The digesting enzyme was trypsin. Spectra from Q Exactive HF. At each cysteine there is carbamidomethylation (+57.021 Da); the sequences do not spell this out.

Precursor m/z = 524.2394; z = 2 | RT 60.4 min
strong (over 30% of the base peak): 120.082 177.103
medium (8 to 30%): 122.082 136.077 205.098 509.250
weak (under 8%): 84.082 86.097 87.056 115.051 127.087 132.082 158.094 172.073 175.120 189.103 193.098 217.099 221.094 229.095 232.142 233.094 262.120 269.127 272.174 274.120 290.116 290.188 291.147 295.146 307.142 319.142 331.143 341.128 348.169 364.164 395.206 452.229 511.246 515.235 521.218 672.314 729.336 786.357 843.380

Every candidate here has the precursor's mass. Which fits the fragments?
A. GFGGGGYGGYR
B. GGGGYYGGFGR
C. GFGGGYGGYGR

Candidate C, GFGGGYGGYGR. b and y ions matched to peaks: 10 for A, 5 for B and 12 for C.

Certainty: firm, 99%
Ion assignments:
* 87.056 = internal-GG-CO
* 115.051 = internal-GG
* 120.082 = F immonium
* 136.077 = Y immonium
* 158.094 = y1-NH3
* 172.073 = internal-GGG
* 175.120 = y1
* 177.103 = a2
* 193.098 = internal-GY-CO
* 205.098 = b2
* 221.094 = internal-GY
* 232.142 = y2
* 262.120 = b3
* 291.147 = a4
* 319.142 = b4
* 395.206 = y3
* 452.229 = y4
* 509.250 = y5
* 515.235 = p-H2O^2+
* 521.218 = b6-H2O
* 672.314 = y6
* 729.336 = y7
* 786.357 = y8
* 843.380 = y9